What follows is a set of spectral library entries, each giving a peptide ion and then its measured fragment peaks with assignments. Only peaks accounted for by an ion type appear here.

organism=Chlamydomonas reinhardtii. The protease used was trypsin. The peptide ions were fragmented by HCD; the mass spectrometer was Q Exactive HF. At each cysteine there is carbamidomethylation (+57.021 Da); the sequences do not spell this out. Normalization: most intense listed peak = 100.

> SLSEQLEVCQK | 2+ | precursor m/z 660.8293
	101.0714	10 (immonium Q)
	102.0552	3 (immonium E)
	129.1023	7 (y1-H2O)
	130.0862	4 (y1-NH3)
	133.0430	3 (immonium C(cam))
	147.1130	6 (y1)
	173.1286	100 (a2)
	189.0868	9 (int SE-CO)
	199.0719	6 (int SE-H2O)
	201.1235	35 (b2)
	214.1547	3 (int QL-CO)
	215.1384	2 (int LE-CO)
	217.0819	14 (int SE)
	225.1234	2 (int LE-H2O)
	240.0984	5 (int EQ-H2O)
	242.1501	4 (int QL)
	243.1346	5 (int LE)
	257.1597	4 (y2-H2O)
	258.1089	4 (int EQ)
	258.1448	7 (y2-NH3)
	260.1067	3 (int VC)
	270.1449	7 (b3-H2O)
	275.1715	9 (y2)
	288.1556	9 (b3)
	289.0971	6 (int CQ)
	327.1297	5 (int SEQ-H2O)
	345.1413	10 (int SEQ)
	353.1824	2 (int EQL-H2O)
	371.1923	3 (int EQL)
	399.1878	5 (b4-H2O)
	417.1942	4 (b4)
	418.1752	5 (y3-NH3)
	435.2019	31 (y3)
	443.7273	7 (y7-H2O^2+)
	458.2227	3 (int LSEQ)
	500.2367	2 (int EQLE)
	517.2409	3 (y4-NH3)
	527.2510	2 (b5-H2O)
	534.2704	19 (y4)
	663.3138	21 (y5)
	776.3973	18 (y6)
	887.4320	9 (y7-NH3)
	904.4558	6 (y7)
	1120.5294	17 (y9)
Confidence: confident

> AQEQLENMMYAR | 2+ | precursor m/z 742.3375
	101.0712	8 (immonium Q)
	102.0558	6 (immonium E)
	136.0757	5 (immonium Y)
	172.1081	6 (a2)
	175.1190	26 (y1)
	183.0764	52 (b2-NH3)
	200.1030	100 (b2)
	240.0980	23 (int QE-H2O)
	246.1562	19 (y2)
	258.1083	22 (int QE)
	311.1352	4 (b3-H2O)
	312.1179	8 (b3-NH3)
	329.1459	21 (b3)
	375.1328	4 (int ENM)
	386.1669	4 (int QEQ)
	392.1950	6 (y3-NH3)
	409.2189	24 (y3)
	440.1752	6 (b4-NH3)
	457.2005	7 (b4)
	540.2606	22 (y4)
	569.2600	4 (y9-H2O^2+)
	671.3015	16 (y5)
	768.3193	5 (y6-NH3)
	785.3428	42 (y6)
	896.3811	5 (y7-H2O)
	897.3549	5 (y7-NH3)
	914.3859	60 (y7)
	1027.4698	51 (y8)
	1137.5188	6 (y9-H2O)
	1138.5061	12 (y9-NH3)
	1155.5273	28 (y9)
	1266.5585	6 (y10-H2O)
	1284.5712	46 (y10)
Confidence: confident

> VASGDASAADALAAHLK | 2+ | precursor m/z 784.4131
	110.0715	28 (immonium H)
	129.1016	18 (y1-H2O)
	143.1177	39 (a2)
	147.1125	18 (y1)
	171.1129	100 (b2)
	258.1451	17 (b3)
	260.0872	47 (int SGD)
	260.1959	18 (y2)
	331.1245	34 (int ASGD)
	397.2558	33 (y3)
	468.2949	20 (y4)
	539.3297	26 (y5)
	838.4687	28 (y8)
	909.5063	51 (y9)
	980.5472	32 (y10)
	1067.5767	43 (y11)
	1138.6206	28 (y12)
Confidence: confident

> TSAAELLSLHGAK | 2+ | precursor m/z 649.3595
	110.0716	23 (immonium H)
	115.0867	14 (int AA-CO)
	129.1025	14 (y1-H2O)
	130.0865	12 (y1-NH3)
	131.0816	9 (int SA-CO)
	143.0815	38 (int AA)
	147.1130	14 (y1)
	159.0767	17 (int SA)
	161.0921	48 (a2)
	171.0764	91 (b2-H2O)
	173.0922	7 (int AE-CO)
	189.0869	52 (b2)
	195.0877	8 (int HG)
	201.0871	22 (int AE)
	218.1499	7 (y2)
	230.1129	14 (int SAA)
	242.1134	100 (b3-H2O)
	260.1241	54 (b3)
	266.1243	7 (int HGA)
	272.1235	22 (int AAE)
	275.1711	44 (y3)
	303.1669	11 (a4)
	313.1510	11 (b4-H2O)
	314.1729	11 (int AEL)
	331.1609	27 (b4)
	338.1822	7 (int SLH)
	359.1555	8 (int SAAE)
	385.2076	6 (int AAEL)
	394.2198	8 (y4-H2O)
	412.2305	66 (y4)
	442.1938	13 (b5-H2O)
	460.2040	13 (b5)
	519.7975	6 (y10^2+)
	525.3169	16 (y5)
	573.2848	9 (b6)
	612.3463	72 (y6)
	725.4300	83 (y7)
	838.5150	65 (y8)
	949.5406	10 (y9-H2O)
	967.5566	46 (y9)
	1038.5938	38 (y10)
	1109.6351	24 (y11)
Confidence: confident

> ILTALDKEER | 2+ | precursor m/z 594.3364
	145.0972	8 (int TA-CO)
	173.0920	16 (int TA)
	175.1190	36 (y1)
	187.1446	6 (int LT-CO)
	197.1286	5 (int LT-H2O)
	199.1807	100 (a2)
	215.1391	13 (int LT)
	227.1754	42 (b2)
	268.1654	8 (int LTA-H2O)
	286.1760	6 (int LTA)
	304.1608	29 (y2)
	310.2126	7 (b3-H2O)
	328.2243	11 (b3)
	381.2500	7 (b4-H2O)
	395.2094	15 (y6^2+)
	399.2612	6 (b4)
	430.7275	17 (y7^2+)
	433.2057	7 (y3)
	472.2453	7 (y8-H2O^2+)
	481.2515	44 (y8^2+)
	528.7872	7 (y9-H2O^2+)
	529.2916	8 (y9-H2O^2+ isotope)
	537.7934	26 (y9^2+)
	561.2990	37 (y4)
	585.3291	6 (prec-H2O^2+)
	676.3248	29 (y5)
	789.4084	29 (y6)
	860.4547	42 (y7)
	944.4636	4 (y8-NH3)
	961.4945	97 (y8)
Confidence: confident